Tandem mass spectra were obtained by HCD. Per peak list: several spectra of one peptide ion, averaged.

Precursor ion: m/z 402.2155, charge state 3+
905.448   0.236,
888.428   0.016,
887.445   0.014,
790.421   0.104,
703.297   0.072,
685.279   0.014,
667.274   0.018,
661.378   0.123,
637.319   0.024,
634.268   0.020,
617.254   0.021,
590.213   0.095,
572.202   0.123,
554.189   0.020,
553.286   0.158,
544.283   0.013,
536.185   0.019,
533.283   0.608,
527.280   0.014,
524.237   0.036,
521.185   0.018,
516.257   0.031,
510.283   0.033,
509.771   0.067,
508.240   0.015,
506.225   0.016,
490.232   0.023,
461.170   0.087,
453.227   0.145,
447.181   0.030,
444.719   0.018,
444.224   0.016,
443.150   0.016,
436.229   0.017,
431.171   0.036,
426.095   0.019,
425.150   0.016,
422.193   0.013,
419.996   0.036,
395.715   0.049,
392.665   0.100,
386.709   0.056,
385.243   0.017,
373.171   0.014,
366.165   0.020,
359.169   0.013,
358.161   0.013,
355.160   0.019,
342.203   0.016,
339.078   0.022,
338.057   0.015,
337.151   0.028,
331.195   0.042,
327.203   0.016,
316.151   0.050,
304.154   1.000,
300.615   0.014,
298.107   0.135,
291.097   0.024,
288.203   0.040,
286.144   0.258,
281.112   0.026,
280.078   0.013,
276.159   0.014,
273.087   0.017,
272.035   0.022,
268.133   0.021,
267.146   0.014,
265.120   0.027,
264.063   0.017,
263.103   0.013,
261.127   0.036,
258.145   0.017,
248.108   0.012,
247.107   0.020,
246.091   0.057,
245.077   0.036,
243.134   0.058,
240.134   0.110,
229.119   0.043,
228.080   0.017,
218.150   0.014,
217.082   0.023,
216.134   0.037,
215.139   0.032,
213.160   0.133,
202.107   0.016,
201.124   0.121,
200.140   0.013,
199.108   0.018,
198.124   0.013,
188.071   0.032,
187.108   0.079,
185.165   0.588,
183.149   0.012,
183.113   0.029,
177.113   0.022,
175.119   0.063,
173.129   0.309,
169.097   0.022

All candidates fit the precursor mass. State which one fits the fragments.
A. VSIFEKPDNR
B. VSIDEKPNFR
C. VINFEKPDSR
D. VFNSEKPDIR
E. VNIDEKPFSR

Final answer: B, VSIDEKPNFR. The number of matched b and y ions is 6 for A, 13 for B, 4 for C, 3 for D and 3 for E.

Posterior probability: 0.99
Assignments: {"169.10": "b2-18", "175.12": "y1", "187.11": "b2", "267.15": "y4^2", "316.15": "internal SID", "331.20": "y5^2", "355.16": "internal DEK-18", "358.16": "internal IDE", "359.17": "internal PNF", "373.17": "internal DEK", "386.71": "y6-18^2", "395.72": "y6^2", "436.23": "y3", "444.22": "y7-18^2", "444.72": "y7-17^2", "453.23": "y7^2", "509.77": "y8^2", "516.26": "y4-17", "533.28": "y4", "553.29": "y9^2", "661.38": "y5", "790.42": "y6", "887.45": "y7-18", "888.43": "y7-17", "905.45": "y7"}